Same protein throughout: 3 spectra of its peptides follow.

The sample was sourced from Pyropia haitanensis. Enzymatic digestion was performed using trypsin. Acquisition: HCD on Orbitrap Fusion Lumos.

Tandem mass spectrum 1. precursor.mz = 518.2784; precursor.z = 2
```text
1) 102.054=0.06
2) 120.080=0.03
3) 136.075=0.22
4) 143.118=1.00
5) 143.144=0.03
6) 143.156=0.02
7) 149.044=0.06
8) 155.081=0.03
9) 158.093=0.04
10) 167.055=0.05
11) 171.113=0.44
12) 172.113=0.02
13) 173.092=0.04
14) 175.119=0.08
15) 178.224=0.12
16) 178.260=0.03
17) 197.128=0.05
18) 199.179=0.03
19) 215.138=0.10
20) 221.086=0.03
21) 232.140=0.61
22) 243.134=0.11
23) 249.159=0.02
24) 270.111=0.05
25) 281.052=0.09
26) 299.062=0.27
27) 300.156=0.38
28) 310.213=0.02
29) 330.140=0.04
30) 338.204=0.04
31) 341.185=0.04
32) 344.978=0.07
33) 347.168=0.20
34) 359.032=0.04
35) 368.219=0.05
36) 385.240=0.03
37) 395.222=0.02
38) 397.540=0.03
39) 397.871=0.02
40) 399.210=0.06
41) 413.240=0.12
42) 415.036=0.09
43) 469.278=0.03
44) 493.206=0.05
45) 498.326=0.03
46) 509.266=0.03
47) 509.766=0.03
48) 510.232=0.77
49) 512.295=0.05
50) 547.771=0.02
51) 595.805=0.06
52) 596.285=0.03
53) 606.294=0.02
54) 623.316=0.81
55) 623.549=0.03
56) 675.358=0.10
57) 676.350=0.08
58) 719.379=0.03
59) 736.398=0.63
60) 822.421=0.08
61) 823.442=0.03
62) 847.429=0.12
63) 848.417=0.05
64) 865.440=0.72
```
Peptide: GIELLYDGR
Confidence: 0.99
Matched peaks:
143.118: a(2)
623.316: y(5)
510.232: y(4)
865.440: y(7)
736.398: y(6)
232.140: y(2)
171.113: b(2)
300.156: b(3)
136.075: Imm-Y
347.168: y(3)
847.429: y(7)-H2O
413.240: b(4)
243.134: IE internal
215.138: IE-CO internal
175.119: y(1)
102.054: Imm-E
848.417: y(7)-NH3
493.206: y(4)-NH3
158.093: y(1)-NH3
330.140: y(3)-NH3
509.766: precursor-NH3++
509.266: precursor-H2O++
719.379: y(6)-NH3
606.294: y(5)-NH3

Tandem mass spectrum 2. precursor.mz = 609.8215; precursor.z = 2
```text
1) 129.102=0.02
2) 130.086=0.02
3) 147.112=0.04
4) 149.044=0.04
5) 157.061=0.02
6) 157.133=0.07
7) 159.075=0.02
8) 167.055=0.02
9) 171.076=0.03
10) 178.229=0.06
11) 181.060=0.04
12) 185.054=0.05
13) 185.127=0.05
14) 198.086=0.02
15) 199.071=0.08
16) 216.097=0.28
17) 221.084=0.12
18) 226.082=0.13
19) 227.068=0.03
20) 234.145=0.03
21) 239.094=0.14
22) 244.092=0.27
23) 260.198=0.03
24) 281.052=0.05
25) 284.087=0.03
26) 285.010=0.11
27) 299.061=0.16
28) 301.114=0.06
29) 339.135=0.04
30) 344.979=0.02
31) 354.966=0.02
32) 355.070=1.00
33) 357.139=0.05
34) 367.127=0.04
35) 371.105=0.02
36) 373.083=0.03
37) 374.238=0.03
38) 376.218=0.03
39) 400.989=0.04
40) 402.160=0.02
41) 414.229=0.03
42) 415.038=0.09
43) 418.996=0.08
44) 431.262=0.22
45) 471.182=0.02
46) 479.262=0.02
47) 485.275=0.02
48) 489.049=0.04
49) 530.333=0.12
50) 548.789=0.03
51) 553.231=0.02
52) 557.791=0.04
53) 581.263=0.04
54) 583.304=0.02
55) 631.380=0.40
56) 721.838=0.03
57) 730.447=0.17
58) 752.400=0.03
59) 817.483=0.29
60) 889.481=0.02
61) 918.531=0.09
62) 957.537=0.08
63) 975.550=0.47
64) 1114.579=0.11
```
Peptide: NEGTSVTVGNLK
Confidence: 0.99
Matched peaks:
975.550: y(10)
631.380: y(6)
817.483: y(8)
216.097: a(2)
244.092: b(2)
431.262: y(4)
730.447: y(7)
226.082: b(2)-H2O
530.333: y(5)
918.531: y(9)
957.537: y(10)-H2O
301.114: b(3)
147.112: y(1)
227.068: b(2)-NH3
284.087: b(3)-NH3
374.238: y(3)
414.229: y(4)-NH3
260.198: y(2)
129.102: y(1)-H2O
402.160: b(4)
471.182: b(5)-H2O
159.075: GT internal
130.086: y(1)-NH3

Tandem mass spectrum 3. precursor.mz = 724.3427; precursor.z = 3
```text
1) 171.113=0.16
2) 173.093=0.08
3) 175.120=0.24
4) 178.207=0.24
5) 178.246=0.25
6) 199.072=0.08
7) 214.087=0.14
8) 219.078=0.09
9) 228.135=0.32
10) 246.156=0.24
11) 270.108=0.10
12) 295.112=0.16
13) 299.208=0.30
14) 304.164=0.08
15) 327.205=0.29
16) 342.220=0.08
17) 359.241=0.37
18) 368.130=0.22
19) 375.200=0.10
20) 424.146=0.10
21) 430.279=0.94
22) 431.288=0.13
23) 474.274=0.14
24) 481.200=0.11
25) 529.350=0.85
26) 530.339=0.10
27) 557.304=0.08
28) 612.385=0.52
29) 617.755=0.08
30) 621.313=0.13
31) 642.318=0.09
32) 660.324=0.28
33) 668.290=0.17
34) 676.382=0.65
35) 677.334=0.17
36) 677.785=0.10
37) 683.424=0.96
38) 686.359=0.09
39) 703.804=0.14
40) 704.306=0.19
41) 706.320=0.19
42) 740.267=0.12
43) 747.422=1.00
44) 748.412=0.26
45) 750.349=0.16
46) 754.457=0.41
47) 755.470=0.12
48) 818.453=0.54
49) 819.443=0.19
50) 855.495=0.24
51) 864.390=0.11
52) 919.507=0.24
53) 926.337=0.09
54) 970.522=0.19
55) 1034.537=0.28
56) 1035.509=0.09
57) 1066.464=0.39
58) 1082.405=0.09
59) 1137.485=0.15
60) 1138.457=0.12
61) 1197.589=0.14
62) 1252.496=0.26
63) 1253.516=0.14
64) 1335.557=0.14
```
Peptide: AVGVFM[Oxidation]EGGSDADTAAM[Oxidation]VALAR
Confidence: 0.99
Matched peaks:
747.422: y(7)
683.424: y(7)-CH4SO
430.279: y(4)
529.350: y(5)
676.382: y(6)
818.453: y(8)
612.385: y(6)-CH4SO
754.457: y(8)-CH4SO
1066.464: b(11)
359.241: y(3)
228.135: b(3)
299.208: a(4)
327.205: b(4)
1034.537: y(10)
1252.496: b(13)
919.507: y(9)
246.156: y(2)
175.120: y(1)
171.113: b(2)
295.112: FM[Oxidation] internal
750.349: b(7)
1137.485: b(12)
1335.557: b(14)-H2O
474.274: b(5)
621.313: b(6)
864.390: b(9)
173.093: TA internal
304.164: GVF internal

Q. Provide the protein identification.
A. Uncharacterized protein (I4F81_001982, A0ACC3BPG3, Pyropia yezoensis).

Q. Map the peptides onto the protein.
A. GIELLYDGR (269-277), NEGTSVTVGNLK (412-423), AVGVFMEGGSDADTAAMVALAR (436-457).

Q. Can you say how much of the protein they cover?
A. In residues: 43 of 481, or 9%.